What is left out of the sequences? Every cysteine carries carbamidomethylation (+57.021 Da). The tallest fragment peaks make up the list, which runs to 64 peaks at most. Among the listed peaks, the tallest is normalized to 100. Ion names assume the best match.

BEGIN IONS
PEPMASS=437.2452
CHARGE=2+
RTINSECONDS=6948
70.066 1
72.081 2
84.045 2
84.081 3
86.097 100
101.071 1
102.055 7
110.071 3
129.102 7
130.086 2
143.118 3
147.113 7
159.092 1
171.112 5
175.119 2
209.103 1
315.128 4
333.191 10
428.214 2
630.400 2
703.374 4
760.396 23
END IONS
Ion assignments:
147.113,y1 +K
333.191,y2 +W
703.374,y5 +EQL
760.396,y6 +G
171.112,b2 +LG
428.214,b4 +EQ
129.102,y1-H2O
130.086,y1-NH3
143.118,a2
315.128,internal GEQ
84.045,imm E-H2O
84.081,imm K-NH3
86.097,imm L/I
101.071,imm Q
102.055,imm E
159.092,imm W
Top candidate: LGEQLWK [99%]
Modified residues: none | Elemental formula: C41H64N10O11 | Bonds covered: 5 of 6 | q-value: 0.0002 | Organism: Pseudomonas putida | Precursor neutral mass: 872.476 Da

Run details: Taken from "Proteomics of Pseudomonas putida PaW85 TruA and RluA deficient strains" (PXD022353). The biological source of the sample is Pseudomonas putida KT2440. Sample conditions: strain: PaW85 (KT2440 isogenic); material: whole cells; genotype: rluA deletion; medium: M9 glucose + casamino acids; time: mid-log phase. The digest was prepared with trypsin. What were the spectra measured on? LTQ Orbitrap XL.